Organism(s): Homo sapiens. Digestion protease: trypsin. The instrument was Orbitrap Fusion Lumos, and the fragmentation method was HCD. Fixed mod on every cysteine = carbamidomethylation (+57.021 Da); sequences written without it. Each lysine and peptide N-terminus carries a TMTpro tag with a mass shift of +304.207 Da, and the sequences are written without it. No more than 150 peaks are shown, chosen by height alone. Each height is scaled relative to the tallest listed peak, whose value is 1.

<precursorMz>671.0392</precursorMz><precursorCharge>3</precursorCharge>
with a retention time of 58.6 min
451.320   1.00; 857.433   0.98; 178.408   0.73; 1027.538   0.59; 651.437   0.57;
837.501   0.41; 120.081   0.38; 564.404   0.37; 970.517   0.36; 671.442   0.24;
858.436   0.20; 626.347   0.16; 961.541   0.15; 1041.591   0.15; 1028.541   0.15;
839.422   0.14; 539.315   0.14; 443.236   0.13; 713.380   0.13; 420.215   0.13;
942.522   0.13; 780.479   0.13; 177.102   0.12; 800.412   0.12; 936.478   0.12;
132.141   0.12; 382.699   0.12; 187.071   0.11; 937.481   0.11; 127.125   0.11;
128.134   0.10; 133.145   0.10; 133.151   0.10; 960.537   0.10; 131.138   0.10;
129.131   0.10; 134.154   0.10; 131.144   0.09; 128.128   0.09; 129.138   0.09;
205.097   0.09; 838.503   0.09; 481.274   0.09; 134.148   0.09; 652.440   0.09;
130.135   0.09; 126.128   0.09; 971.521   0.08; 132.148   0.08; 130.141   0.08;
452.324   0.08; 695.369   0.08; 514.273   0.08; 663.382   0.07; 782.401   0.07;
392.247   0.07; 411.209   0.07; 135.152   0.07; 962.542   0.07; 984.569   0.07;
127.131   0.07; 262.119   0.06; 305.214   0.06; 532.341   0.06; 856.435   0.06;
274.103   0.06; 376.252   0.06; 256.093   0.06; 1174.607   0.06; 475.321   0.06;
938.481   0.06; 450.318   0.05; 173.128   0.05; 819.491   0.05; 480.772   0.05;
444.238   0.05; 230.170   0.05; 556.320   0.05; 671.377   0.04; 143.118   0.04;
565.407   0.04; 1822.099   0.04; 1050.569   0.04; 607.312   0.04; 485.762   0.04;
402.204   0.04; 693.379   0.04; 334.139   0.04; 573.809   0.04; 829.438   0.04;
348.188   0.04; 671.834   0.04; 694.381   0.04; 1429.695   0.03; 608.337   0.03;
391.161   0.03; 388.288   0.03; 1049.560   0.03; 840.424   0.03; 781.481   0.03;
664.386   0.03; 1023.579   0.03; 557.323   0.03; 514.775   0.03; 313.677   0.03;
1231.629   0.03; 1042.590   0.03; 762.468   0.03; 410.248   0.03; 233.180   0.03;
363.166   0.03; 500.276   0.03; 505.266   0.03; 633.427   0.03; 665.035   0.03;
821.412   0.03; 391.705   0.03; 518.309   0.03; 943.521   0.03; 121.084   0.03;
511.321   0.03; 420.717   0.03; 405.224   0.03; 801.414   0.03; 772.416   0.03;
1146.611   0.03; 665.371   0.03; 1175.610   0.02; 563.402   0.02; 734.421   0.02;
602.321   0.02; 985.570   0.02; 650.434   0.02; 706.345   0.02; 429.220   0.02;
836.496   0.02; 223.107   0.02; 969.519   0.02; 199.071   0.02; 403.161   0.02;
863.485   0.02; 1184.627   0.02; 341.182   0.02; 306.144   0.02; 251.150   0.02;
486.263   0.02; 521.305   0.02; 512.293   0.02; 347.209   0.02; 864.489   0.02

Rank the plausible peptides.
1. SFSSSGIGFGESLK - 0.99

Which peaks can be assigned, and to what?
451.32 y(1); 564.40 y(2); 651.44 y(3); 780.48 y(4); 837.50 y(5); 984.57 y(6); 1041.59 y(7); 693.38 y(11)++; 392.25 b(1); 539.32 b(2); 626.35 b(3); 713.38 b(4); 800.41 b(5); 857.43 b(6); 970.52 b(7); 1027.54 b(8); 1174.61 b(9); 1231.63 b(10); 633.43 y(3)-H2O; 762.47 y(4)-H2O; 819.49 y(5)-H2O; 410.25 y(5)-H2O++; 1023.58 y(7)-H2O; 512.29 y(7)-H2O++; 608.34 b(3)-H2O; 695.37 b(4)-H2O; 782.40 b(5)-H2O; 839.42 b(6)-H2O; 1429.70 b(12)-H2O; 511.32 a(2); 772.42 a(5); 829.44 a(6); 942.52 a(7); 1146.61 a(9); 665.04 p-H2O+++; 177.10 int. GF-CO; 187.07 int. GE; 205.10 int. GF; 256.09 int. GES-H2O; 262.12 int. GFG; 274.10 int. GES; 334.14 int. FGE; 391.16 int. GFGE; 120.08 imm F; 305.21 whole tag; 126.13 reporter ion; 127.13 reporter ion; 127.13 reporter ion; 128.13 reporter ion; 128.13 reporter ion; 129.13 reporter ion; 129.14 reporter ion; 130.14 reporter ion; 130.14 reporter ion; 131.14 reporter ion; 131.14 reporter ion; 132.14 reporter ion; 132.15 reporter ion; 133.15 reporter ion; 133.15 reporter ion; 134.15 reporter ion; 134.15 reporter ion; 135.15 reporter ion; 121.08 imm F isotope; 452.32 y(1) isotope; 565.41 y(2) isotope; 652.44 y(3) isotope; 665.37 p-H2O+++ isotope; 781.48 y(4) isotope; 801.41 b(5) isotope; 838.50 y(5) isotope; 840.42 b(6)-H2O isotope; 858.44 b(6) isotope; 943.52 a(7) isotope; 971.52 b(7) isotope; 985.57 y(6) isotope; 1028.54 b(8) isotope; 1042.59 y(7) isotope; 1175.61 b(9) isotope